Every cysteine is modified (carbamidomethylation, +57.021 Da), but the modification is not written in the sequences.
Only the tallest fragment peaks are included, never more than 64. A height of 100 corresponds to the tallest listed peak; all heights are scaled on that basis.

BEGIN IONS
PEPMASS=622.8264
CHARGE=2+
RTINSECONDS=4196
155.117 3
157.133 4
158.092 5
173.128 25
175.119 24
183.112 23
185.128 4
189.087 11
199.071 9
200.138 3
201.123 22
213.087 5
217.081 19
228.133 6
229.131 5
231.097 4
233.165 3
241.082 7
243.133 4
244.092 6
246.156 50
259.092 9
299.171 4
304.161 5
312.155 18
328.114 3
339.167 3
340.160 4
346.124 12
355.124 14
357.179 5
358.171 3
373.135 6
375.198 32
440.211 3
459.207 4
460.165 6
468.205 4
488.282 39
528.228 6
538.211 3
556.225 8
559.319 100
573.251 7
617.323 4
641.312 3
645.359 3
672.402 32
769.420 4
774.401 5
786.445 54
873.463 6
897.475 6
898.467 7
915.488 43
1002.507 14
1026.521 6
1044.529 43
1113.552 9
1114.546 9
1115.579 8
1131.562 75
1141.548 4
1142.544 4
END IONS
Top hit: ISEENLAIEAR
Chance of being right: 99%
PTMs: none
Intensity explained: 90%
Protein: Endonuclease GajA/Old nuclease/RecF-like AAA domain-containing protein (SPO1693, Q5LSS3)
Taxon: Ruegeria pomeroyi
Observed mass: 1243.638 Da
Residues the ladder does not order: none
Identified fragments: int LA-CO = 157.133 | y1-NH3 = 158.092 | a2 = 173.128 | y1 = 175.119 | b2-H2O = 183.112 | int LA = 185.128 | int SE-CO = 189.087 | int SE-H2O = 199.071 | int NL-CO = 200.138 | b2 = 201.123 | int SE = 217.081 | int NL = 228.133 | y2-NH3 = 229.131 | int EE-CO = 231.097 | int EE-H2O = 241.082 | int IE = 243.133 | int EN = 244.092 | y2 = 246.156 | int EE = 259.092 | int NLA = 299.171 | b3-H2O = 312.155 | int SEE-H2O = 328.114 | int ENL-H2O = 339.167 | int SEE = 346.124 | int EEN-H2O = 355.124 | int ENL = 357.179 | y3-NH3 = 358.171 | int EEN = 373.135 | y3 = 375.198 | b4 = 459.207 | int SEEN = 460.165 | y4 = 488.282 | b5-NH3 = 556.225 | y5 = 559.319 | b5 = 573.251 | y6 = 672.402 | y7-NH3 = 769.420 | y7 = 786.445 | y8-H2O = 897.475 | y8-NH3 = 898.467 | y8 = 915.488 | y9-H2O = 1026.521 | y9 = 1044.529 | y10-H2O = 1113.552 | y10-NH3 = 1114.546 | y10 = 1131.562

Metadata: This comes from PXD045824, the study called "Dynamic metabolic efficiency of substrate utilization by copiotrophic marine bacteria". Species in the dataset: Alteromonas macleodii and Ruegeria pomeroyi DSS-3. The sample: strain: DSS-3; material: cells; medium: acetate. Proteolytic enzyme: trypsin. Measured on Orbitrap Fusion.